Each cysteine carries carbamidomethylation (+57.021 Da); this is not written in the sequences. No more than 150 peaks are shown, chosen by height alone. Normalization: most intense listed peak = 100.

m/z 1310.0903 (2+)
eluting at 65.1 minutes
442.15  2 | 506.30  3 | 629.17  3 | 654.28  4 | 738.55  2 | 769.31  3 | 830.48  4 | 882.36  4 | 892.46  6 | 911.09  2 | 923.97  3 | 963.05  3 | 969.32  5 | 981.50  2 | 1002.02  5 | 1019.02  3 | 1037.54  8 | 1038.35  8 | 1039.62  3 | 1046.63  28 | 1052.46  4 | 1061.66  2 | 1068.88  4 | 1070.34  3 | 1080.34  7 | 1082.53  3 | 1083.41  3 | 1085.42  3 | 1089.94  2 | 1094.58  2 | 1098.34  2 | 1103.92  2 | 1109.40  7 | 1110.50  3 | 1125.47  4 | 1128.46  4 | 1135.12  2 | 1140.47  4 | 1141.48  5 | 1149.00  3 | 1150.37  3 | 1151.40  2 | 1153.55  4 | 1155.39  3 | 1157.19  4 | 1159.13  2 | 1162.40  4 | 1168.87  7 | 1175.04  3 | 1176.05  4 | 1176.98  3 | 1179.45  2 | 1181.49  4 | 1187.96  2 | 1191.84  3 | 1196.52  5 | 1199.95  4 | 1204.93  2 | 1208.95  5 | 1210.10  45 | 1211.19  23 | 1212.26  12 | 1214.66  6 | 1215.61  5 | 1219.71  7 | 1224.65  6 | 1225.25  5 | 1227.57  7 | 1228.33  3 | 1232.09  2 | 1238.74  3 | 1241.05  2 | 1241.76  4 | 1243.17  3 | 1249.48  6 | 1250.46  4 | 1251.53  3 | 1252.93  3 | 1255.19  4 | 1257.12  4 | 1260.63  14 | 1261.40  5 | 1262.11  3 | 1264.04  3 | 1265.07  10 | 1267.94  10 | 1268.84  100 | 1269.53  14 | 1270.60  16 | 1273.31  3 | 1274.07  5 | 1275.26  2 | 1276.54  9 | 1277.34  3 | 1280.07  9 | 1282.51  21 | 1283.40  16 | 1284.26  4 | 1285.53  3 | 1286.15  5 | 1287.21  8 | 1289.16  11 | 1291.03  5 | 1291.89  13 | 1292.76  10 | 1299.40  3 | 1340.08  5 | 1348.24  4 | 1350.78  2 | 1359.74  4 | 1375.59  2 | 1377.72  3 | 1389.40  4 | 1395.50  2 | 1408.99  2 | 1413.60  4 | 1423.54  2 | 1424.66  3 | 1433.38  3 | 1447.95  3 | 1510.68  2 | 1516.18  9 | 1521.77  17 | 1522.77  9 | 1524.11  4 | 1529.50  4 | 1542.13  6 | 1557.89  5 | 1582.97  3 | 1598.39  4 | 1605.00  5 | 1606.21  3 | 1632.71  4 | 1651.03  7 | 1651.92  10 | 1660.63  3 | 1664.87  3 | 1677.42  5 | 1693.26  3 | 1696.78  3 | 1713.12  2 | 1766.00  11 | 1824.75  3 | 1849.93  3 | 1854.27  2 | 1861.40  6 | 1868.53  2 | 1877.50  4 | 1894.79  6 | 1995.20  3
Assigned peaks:
y_4: 506.30
y_8: 892.46
b_10: 969.32
y_20-H2O²⁺: 1037.54
y_20²⁺: 1046.63
y_9: 1052.46
a_11: 1070.34
b_11-H2O: 1080.34
b_11: 1098.34
y_11: 1196.52
y_23²⁺: 1210.10
a_13: 1282.51
b_14: 1423.54
y_13: 1424.66
b_15: 1510.68
y_14: 1521.77
y_14 isotope: 1522.77
y_16: 1766.00
Leading candidate: AEPDDPTGADEPDLSGCVLSSPYVK (highly likely)
PTMs: only the fixed ones; Chemical formula: C111H171N27O44S; Theoretical neutral mass: 2618.1694 Da; Precursor mass error: -1.3 ppm; Matched intensity: 20%; Bond coverage: 11 of 24; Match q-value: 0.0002; Measured neutral mass: 2618.166 Da; Stretches of unproven order: A1-E2, P3-D5, P6-A9, D13-L14, V18-S21, P22-K25

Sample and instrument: Enzyme: trypsin. Fragmentation type: CID. MS2 resolution: low (0.5 m/z tolerance).